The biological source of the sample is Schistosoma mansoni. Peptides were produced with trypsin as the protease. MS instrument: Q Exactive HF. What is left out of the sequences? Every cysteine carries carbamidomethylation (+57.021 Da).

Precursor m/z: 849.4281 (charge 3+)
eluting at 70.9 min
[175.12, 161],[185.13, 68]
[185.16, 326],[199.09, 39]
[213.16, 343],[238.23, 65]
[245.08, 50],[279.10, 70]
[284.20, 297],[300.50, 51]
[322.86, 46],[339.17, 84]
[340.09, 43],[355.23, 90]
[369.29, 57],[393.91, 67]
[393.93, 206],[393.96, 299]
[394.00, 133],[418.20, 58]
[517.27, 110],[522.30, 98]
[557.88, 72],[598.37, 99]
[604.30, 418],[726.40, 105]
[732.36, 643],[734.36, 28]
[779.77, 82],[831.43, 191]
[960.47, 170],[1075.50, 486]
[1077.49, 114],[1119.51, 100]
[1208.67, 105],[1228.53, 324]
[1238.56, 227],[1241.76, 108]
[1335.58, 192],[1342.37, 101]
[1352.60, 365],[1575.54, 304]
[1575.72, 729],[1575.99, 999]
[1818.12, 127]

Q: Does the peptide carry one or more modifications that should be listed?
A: No reportable modification.

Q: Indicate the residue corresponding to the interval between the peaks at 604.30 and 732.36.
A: The gap comes to 128.06. The residue that fits is glutamine (Q), residue mass 128.06.

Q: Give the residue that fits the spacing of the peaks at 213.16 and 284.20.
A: Peak-to-peak difference 71.04; matches alanine (A), residue mass 71.04.

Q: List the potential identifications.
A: IVAIAEELNQLNYDEVQSVNER (0.99)

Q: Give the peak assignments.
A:
175.12,y1
418.20,y3
517.27,y4
604.30,y5
732.36,y6
831.43,y7
960.47,y8
1075.50,y9
1238.56,y10
1352.60,y11
213.16,b2
284.20,b3
726.40,b7
1335.58,y11-NH3
1575.72,y13-H2O
185.16,a2
185.13,internal AI
245.08,internal DE
279.10,internal YD
355.23,internal VAIA